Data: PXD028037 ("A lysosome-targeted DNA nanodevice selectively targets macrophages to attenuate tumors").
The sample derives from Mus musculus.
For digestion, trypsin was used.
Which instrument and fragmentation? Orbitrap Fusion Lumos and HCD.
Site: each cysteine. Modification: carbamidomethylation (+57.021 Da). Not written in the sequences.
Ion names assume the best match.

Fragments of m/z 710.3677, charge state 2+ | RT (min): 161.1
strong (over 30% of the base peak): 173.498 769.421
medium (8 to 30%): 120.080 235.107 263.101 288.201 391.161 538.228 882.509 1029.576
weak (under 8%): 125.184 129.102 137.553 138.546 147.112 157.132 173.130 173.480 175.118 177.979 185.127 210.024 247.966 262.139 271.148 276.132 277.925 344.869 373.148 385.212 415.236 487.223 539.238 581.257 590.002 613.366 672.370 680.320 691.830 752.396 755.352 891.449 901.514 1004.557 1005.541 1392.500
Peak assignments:
175.118,y1
672.370,y6
769.421,y7
385.212,y7^2
882.509,y8
1029.576,y9
263.101,b2
391.161,b3
538.228,b4
752.396,y7-17
373.148,b3-18
235.107,a2
276.132,int FQ
120.080,immonium F
Best hit: DFQFLPPELTGR - 99%
PTMs: none
Elemental formula: C66H98N16O19
Theoretical neutral mass: 1418.7194 Da
Precursor mass error: +1.0 ppm
Explained intensity: 58%
Bond coverage: 6 of 11
Observed mass: 1418.721 Da
Stretches of unproven order: D1-F2, P7-G11